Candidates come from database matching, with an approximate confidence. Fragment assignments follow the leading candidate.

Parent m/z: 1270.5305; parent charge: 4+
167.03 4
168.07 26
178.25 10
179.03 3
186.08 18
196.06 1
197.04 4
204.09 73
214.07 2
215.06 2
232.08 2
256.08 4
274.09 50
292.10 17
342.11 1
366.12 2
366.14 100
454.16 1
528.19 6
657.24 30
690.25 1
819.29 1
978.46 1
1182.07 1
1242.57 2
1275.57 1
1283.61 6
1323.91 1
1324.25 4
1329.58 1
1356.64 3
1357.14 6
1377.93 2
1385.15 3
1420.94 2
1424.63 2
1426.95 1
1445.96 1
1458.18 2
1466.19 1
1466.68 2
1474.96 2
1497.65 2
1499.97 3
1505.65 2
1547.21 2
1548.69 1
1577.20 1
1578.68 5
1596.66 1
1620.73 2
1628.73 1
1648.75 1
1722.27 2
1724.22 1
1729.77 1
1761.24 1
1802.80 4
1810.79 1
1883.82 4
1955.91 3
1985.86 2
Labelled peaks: nothing assigned
Leading candidate: not identified
Neutral mass: 5078.093 Da

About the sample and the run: The analysed material came from Homo sapiens. The proteins underwent trypsin digestion. Mass spectrometer: Orbitrap Fusion Lumos. Fragmentation method: HCD.